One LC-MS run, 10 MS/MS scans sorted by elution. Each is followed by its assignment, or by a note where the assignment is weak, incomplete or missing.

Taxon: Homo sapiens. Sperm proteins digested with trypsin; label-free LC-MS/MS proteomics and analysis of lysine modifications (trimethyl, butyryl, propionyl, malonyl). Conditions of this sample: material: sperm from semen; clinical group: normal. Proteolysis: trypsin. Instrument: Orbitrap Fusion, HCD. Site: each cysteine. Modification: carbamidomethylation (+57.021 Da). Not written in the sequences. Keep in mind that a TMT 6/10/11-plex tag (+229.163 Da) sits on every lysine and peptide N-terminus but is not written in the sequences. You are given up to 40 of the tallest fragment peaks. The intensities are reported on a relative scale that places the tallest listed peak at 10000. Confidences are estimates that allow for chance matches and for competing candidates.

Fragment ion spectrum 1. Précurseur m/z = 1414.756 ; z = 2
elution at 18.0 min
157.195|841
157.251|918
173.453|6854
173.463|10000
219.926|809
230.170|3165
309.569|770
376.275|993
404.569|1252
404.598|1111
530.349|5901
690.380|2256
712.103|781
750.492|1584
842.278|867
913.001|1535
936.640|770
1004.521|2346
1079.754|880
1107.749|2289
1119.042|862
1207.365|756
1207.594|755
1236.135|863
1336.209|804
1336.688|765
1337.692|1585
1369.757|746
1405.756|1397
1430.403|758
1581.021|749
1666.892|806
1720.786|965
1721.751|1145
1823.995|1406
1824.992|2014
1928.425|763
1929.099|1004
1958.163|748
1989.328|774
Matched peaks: 376.28 [y1 +K] | 530.35 [y3 +PG] | 690.38 [y4 +C] | 1004.52 [y6 +WQ] | 750.49 [b2 +YK] | 1107.75 [b3 +K] | 1824.00 [b9] | 1079.75 [a3] | 230.17 [tag ion] | 1824.99 [b9 iso1]
What it could be:
- YKKPECQSDWQCPGK isolated at M+1: moderate, 80%
- YKKPECQ(+0.98)SDWQCPGK: very low, 10%
The extra dalton could be deamidation or an isotope peak.

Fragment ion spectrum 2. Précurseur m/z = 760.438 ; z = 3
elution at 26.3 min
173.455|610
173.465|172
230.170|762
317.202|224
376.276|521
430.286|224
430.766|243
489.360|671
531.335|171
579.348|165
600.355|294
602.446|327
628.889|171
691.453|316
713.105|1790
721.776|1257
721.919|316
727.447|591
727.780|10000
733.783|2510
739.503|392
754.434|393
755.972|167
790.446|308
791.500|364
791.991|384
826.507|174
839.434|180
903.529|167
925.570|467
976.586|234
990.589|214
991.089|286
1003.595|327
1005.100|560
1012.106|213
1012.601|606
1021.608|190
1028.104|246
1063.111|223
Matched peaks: 376.28 [y1 +K] | 489.36 [y2 +L] | 602.45 [y3 +I] | 739.50 [y4 +H] | 925.57 [y6 +GE] | 691.45 [y8^2+ +KV] | 755.97 [y9^2+ +E] | 791.50 [y10^2+ +A] | 317.20 [b1 +S] | 430.29 [b2 +L] | 531.34 [b3 +T] | 839.43 [b11^2+] | 600.36 [b4-H3PO4] | 579.35 [b7-H3PO4^2+] | 628.89 [b8-H3PO4^2+] | 721.92 [b10-H3PO4^2+] | 790.45 [b11-H3PO4^2+] | 903.53 [b13-H3PO4^2+] | 727.78 [parent-H3PO4^3+] | 754.43 [parent-H2O^3+] | 230.17 [tag ion]
What it could be:
- SLTS(+79.97)AEKVGEHILK: high, 95%

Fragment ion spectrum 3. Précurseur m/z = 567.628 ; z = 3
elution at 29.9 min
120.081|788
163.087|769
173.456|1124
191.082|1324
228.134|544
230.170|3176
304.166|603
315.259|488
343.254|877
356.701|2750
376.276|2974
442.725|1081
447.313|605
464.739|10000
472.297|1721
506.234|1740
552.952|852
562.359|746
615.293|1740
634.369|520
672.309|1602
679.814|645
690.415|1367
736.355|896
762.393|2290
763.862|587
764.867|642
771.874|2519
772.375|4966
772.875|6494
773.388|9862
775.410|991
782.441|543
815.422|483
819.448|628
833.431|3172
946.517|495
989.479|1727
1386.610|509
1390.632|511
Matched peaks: 376.28 [y1 +K] | 562.36 [y2 +W] | 690.42 [y3 +Q] | 464.74 [y5^2+ +TD(+21.98)] | 615.29 [y7^2+ +WD] | 679.81 [y8^2+ +E] | 343.25 [b1 +I] | 472.30 [b2 +E] | 315.26 [a1] | 230.17 [tag ion]
What it could be:
- IEWDTDQWK and a sodium ion in place of a proton (+21.982 Da), position not fixed by the fragments: high, 90%

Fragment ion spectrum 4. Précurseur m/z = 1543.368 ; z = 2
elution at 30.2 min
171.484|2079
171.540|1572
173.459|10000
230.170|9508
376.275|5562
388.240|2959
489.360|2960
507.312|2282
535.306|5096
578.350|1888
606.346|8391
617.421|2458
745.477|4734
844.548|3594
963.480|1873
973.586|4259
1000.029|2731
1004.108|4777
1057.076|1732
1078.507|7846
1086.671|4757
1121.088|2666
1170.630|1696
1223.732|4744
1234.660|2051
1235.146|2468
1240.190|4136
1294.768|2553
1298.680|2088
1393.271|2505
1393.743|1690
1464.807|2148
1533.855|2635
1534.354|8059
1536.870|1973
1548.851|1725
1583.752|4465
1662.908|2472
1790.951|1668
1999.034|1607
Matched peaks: 376.28 [y1 +K] | 489.36 [y2 +L] | 617.42 [y3 +Q] | 745.48 [y4 +Q] | 844.55 [y5 +V] | 973.59 [y6 +E] | 1086.67 [y7 +L] | 1223.73 [y8 +H] | 1294.77 [y9 +A] | 1536.87 [y11 +NQ] | 1004.11 [y13^2+ +KL] | 1240.19 [y17^2+] | 388.24 [b2 +AS] | 535.31 [b3 +F] | 606.35 [b4 +A] | 963.48 [b7 +PME] | 1078.51 [b8 +D] | 1548.85 [b10 +KL] | 1790.95 [b12 +NQ] | 1999.03 [b14 +AH] | 1000.03 [b14^2+] | 1121.09 [b16^2+ +LE] | 1170.63 [b17^2+ +V] | 1234.66 [b18^2+ +Q] | 1298.68 [b19^2+ +Q] | 507.31 [a3] | 578.35 [a4] | 1533.86 [parent-H2O^2+] | 1534.35 [parent-NH3^2+] | 230.17 [tag ion]
What it could be:
- ASFAPMEDKLNQAHLEVQQLK isolated at M+1: very high, 99%

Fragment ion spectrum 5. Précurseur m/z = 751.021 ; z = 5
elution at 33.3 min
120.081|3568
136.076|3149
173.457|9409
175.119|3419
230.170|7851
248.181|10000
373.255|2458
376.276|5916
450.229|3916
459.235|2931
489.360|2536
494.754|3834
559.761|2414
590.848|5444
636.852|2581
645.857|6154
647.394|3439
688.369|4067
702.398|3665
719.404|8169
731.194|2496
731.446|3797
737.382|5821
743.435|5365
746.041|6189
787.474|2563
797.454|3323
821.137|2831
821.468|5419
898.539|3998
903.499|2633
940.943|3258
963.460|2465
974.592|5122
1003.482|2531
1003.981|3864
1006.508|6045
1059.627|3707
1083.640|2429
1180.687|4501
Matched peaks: 175.12 [y1 +R] | 1083.64 [y7] | 1180.69 [y8 +P] | 590.85 [y8^2+] | 647.39 [y9^2+ +L] | 797.45 [y16^3+] | 821.14 [y17^3+ +A] | 1006.51 [b7] | 136.08 [Y immonium] | 230.17 [tag ion] | 821.47 [y17^3+ iso1]
What it could be:
- LM(+15.99)NETTAVALAYGIYKQDLPPLDEKPR isolated at M+1: high, 90%

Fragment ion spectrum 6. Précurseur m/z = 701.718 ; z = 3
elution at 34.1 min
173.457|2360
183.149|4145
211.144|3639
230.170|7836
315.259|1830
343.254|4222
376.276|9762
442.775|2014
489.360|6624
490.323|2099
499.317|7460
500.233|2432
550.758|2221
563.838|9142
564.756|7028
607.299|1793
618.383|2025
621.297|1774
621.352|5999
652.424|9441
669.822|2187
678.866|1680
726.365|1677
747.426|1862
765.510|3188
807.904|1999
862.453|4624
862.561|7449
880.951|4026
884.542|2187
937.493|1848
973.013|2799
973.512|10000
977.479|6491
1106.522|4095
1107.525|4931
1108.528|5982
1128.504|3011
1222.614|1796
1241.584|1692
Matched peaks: no assignments
What it could be: no reliable match

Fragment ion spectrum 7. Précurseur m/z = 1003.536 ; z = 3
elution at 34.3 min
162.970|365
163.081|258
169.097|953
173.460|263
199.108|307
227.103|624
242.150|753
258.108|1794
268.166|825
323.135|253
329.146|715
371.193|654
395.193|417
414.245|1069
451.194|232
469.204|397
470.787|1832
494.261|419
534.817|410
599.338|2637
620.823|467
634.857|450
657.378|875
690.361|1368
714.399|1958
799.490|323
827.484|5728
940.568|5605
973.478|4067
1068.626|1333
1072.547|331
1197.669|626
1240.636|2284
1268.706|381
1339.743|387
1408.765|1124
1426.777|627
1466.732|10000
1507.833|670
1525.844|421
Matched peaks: 690.36 [y6] | 973.48 [y9 +PAD] | 1072.55 [y10 +V] | 1240.64 [y12 +PA] | 620.82 [y12^2+] | 657.38 [b5] | 714.40 [b6 +G] | 827.48 [b7 +L] | 940.57 [b8 +I] | 1068.63 [b9 +Q] | 1197.67 [b10 +E] | 1268.71 [b11 +A] | 1339.74 [b12 +A] | 1426.78 [b13 +S] | 1525.84 [b14 +V] | 1408.77 [b13-H2O] | 1507.83 [b14-H2O] | 799.49 [a7] | 169.10 [internal-PA] | 199.11 [internal-EP-CO] | 227.10 [internal-EP] | 242.15 [internal-IQ] | 258.11 [internal-QE] | 268.17 [internal-PAV] | 329.15 [internal-QEA] | 371.19 [internal-IQE]
What it could be:
- AGEGLGLIQEAASVP(+15.99)EPAVPADLAEMAR isolated at M+1: high, 90%

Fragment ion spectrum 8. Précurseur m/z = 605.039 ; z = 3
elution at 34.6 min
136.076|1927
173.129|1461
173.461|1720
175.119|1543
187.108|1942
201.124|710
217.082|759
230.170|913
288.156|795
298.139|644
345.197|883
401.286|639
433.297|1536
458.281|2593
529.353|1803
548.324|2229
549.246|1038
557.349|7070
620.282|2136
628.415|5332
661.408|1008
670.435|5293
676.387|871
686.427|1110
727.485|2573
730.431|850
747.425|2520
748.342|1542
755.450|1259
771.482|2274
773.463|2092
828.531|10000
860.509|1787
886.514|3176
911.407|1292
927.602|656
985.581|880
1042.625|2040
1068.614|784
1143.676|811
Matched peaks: 175.12 [y1 +R] | 401.29 [y3 +LL] | 529.35 [y4 +Q] | 628.42 [y5 +V] | 727.49 [y6 +V] | 828.53 [y7 +T] | 927.60 [y8 +V] | 1042.63 [y9 +N(+0.98)] | 1143.68 [y10 +T] | 345.20 [b1 +D] | 458.28 [b2 +I] | 557.35 [b3 +V] | 670.44 [b4 +L] | 771.48 [b5 +T] | 886.51 [b6 +N(+0.98)] | 985.58 [b7 +V] | 1068.61 [b8-H2O] | 173.13 [internal-VT-CO] | 201.12 [internal-VT] | 217.08 [internal-TN(+0.98)] | 230.17 [tag ion]
What it could be:
- DIVLTN(+0.98)VTVVQLLR: very high, 99%

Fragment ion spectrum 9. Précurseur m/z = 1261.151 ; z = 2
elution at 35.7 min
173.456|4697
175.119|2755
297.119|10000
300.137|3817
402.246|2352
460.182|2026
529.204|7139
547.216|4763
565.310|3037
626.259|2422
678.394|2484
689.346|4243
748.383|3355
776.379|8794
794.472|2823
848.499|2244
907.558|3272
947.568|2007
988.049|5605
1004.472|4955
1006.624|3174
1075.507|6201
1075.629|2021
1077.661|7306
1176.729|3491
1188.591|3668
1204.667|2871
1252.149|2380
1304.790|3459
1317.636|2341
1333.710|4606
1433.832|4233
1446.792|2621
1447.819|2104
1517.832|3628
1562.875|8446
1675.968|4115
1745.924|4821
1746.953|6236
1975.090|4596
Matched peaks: 175.12 [y1 +R] | 402.25 [y4 +AGV] | 565.31 [y5 +Y] | 678.39 [y6 +I] | 848.50 [y8 +AV] | 947.57 [y9 +V] | 1075.63 [y10 +Q] | 1204.67 [y11 +E] | 1333.71 [y12 +E] | 1446.79 [y13 +I] | 1517.83 [y14 +A] | 1745.92 [y16 +PM] | 689.35 [b4] | 776.38 [b5 +S] | 1004.47 [b7 +PM] | 1075.51 [b8 +A] | 1188.59 [b9 +I] | 1317.64 [b10 +E] | 748.38 [a5] | 1252.15 [parent-H2O^2+] | 300.14 [internal-PMA]
What it could be:
- Q(-17.03)GQYSPMAIEEQVAVIYAGVR: very low, 35%
- QGQ(-17.03)YSPMAIEEQVAVIYAGVR: very low, 35%
The site of the modification is ambiguous.

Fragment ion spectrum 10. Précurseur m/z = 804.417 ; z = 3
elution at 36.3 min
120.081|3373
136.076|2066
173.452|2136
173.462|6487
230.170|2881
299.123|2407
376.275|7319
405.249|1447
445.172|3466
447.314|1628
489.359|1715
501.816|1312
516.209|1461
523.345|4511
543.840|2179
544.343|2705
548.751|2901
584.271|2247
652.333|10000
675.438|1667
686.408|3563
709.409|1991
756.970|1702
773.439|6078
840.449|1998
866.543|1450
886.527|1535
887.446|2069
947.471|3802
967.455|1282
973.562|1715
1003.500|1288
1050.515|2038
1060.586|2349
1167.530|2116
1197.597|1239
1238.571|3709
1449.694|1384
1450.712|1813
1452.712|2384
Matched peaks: 376.28 [y1 +K] | 523.35 [y2 +F] | 686.41 [y3 +Y] | 773.44 [y4 +S] | 886.53 [y5 +L] | 973.56 [y6 +S] | 1060.59 [y7 +S] | 652.33 [b3 +QYM] | 967.46 [b5 +PW(+31.99)] | 1167.53 [b7 +EA] | 1238.57 [b8 +A] | 445.17 [internal-PW(+31.99)E] | 516.21 [internal-PW(+31.99)EA] | 120.08 [F immonium] | 136.08 [Y immonium] | 230.17 [tag ion]
What it could be:
- QYMPW(+31.99)EAALSSLSYFK: high, 85%